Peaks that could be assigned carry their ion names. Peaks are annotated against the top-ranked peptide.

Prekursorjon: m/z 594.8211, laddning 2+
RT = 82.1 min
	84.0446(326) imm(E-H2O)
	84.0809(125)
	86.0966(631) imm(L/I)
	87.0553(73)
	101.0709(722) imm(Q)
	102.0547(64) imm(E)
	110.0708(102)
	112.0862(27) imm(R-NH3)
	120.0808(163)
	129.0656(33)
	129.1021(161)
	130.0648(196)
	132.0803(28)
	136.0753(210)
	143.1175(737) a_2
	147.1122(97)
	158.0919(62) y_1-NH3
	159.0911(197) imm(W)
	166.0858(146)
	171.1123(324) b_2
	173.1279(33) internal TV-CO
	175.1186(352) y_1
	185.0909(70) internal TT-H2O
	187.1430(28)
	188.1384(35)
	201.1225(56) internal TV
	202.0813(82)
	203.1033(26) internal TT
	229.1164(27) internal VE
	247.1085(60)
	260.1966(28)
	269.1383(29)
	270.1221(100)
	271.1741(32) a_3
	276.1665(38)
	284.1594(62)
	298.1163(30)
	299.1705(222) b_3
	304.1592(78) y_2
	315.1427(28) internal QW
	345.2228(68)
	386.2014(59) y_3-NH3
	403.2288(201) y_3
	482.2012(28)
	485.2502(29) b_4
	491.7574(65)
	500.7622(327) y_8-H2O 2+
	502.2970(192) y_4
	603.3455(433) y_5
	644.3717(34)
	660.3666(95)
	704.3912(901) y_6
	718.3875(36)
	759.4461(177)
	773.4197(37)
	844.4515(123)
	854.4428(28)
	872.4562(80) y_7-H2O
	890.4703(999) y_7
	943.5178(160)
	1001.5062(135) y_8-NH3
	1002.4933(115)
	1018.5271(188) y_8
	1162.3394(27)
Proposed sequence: GLQWTTVVER (almost certain)
Modifications: none
Mass error: -1.9 ppm
Cleavages seen: 8 of 9
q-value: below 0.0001
From protein: non-specific serine/threonine protein kinase (MEDL_25752, A0A8S3S4F5)
Species: Mytilus edulis
Residues the ladder does not order: G1-L2

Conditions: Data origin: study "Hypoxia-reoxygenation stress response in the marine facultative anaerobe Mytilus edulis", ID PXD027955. Taxonomy: Mytilus edulis. Experimental condition: material: digestive gland mitochondria; extract: phosphoprotein enrichment; treatment: normoxic control. The proteins were cleaved with trypsin. Measured on Q Exactive.